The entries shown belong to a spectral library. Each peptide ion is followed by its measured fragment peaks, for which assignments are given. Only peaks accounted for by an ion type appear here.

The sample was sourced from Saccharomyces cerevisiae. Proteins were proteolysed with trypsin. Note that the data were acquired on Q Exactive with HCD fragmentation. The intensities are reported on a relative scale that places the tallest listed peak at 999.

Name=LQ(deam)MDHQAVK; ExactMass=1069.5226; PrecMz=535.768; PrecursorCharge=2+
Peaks
84.045 = 72 [imm Q-NH3]
84.082 = 307 [imm K-NH3]
86.097 = 999 [imm L/I]
88.040 = 94 [imm D]
110.072 = 132 [imm H]
129.103 = 925 [y1-H2O]
130.086 = 242 [y1-NH3]
147.113 = 488 [y1]
215.139 = 461 [a2]
225.123 = 67 [b2-H2O]
243.133 = 264 [b2]
246.181 = 95 [y2]
317.219 = 59 [y3]
414.706 = 192 [y7++]
445.276 = 67 [y4]
470.222 = 302 [y8-H2O++]
479.227 = 149 [y8++]
512.192 = 86 [int. MDHQ]
582.341 = 137 [y5]
697.365 = 157 [y6]
754.323 = 72 [b6]
811.368 = 68 [y7-NH3]
825.360 = 85 [b7]
828.404 = 443 [y7]
924.424 = 111 [b8]
957.443 = 125 [y8]
Reliability: firm

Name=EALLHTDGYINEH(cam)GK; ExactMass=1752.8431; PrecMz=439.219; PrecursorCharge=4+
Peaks
129.102 = 224 [y1-H2O]
136.076 = 781 [imm Y]
147.113 = 85 [y1]
173.092 = 79 [a2]
183.077 = 212 [b2-H2O]
204.135 = 86 [y2]
223.156 = 80 [int. LH-CO]
251.150 = 317 [int. LH]
321.154 = 163 [y5++]
364.235 = 80 [int. LLH]
377.696 = 347 [y6++]
398.214 = 160 [y3]
411.164 = 85 [int. HTDG]
443.206 = 638 [y11+++]
480.901 = 479 [y12+++]
487.739 = 226 [y8++]
518.597 = 163 [y13+++]
527.258 = 177 [y4]
586.771 = 88 [y10-H2O++]
595.776 = 390 [y10++]
624.273 = 265 [y5-NH3]
641.301 = 999 [y5]
655.301 = 187 [y11-H2O++]
664.305 = 311 [y11++]
754.384 = 279 [y6]
819.400 = 87 [b8-H2O]
974.466 = 80 [y8]
Reliability: good

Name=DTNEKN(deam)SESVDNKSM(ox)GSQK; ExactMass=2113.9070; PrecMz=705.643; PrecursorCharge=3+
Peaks
147.113 = 135 [y1]
189.087 = 228 [a2]
199.071 = 92 [b2-H2O]
217.082 = 194 [b2]
244.093 = 105 [int. NE]
258.145 = 71 [y2-NH3]
331.125 = 92 [b3]
391.198 = 91 [y7++]
416.221 = 94 [y8-CH4SO++]
419.226 = 99 [y4]
448.219 = 394 [y8++]
460.163 = 126 [b4]
505.734 = 121 [y9++]
566.263 = 72 [y5]
589.294 = 189 [y6-CH4SO]
598.785 = 174 [y11++]
633.619 = 222 [y17+++]
653.294 = 448 [y6]
667.304 = 462 [y18+++]
684.312 = 999 [p-CH4SO+++]
699.644 = 600 [p-H2O+++]
703.289 = 154 [b6]
732.332 = 143 [y14-CH4SO++]
764.334 = 424 [y14++]
781.389 = 71 [y7]
790.319 = 64 [b7]
828.383 = 220 [y15++]
892.895 = 133 [y16++]
895.430 = 141 [y8]
919.365 = 168 [b8]
946.455 = 66 [y9-CH4SO]
949.927 = 141 [y17++]
984.914 = 68 [b18++]
988.391 = 120 [b9-H2O]
1006.402 = 187 [b9]
1010.461 = 173 [y9]
1105.475 = 97 [b10]
1220.499 = 250 [b11]
1334.531 = 66 [b12]
Reliability: firm

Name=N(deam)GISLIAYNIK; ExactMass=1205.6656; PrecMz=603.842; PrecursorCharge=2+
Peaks
84.082 = 61 [imm K-NH3]
86.097 = 999 [imm L/I]
129.103 = 50 [y1-H2O]
136.076 = 118 [imm Y]
145.061 = 31 [a2]
147.113 = 62 [y1]
173.056 = 58 [b2]
173.128 = 47 [int. IS-CO]
183.113 = 46 [int. IS-H2O]
201.124 = 62 [int. IS]
258.145 = 190 [a3]
260.197 = 38 [y2]
286.139 = 77 [b3]
345.176 = 58 [a4]
349.150 = 44 [int. AYN]
355.163 = 154 [b4-H2O]
373.172 = 56 [b4]
374.241 = 84 [y3]
458.262 = 48 [a5]
462.236 = 40 [int. IAYN]
468.248 = 88 [b5-H2O]
486.256 = 31 [b5]
537.305 = 128 [y4]
608.341 = 310 [y5]
721.425 = 331 [y6]
834.504 = 182 [y7]
921.540 = 424 [y8]
Reliability: firm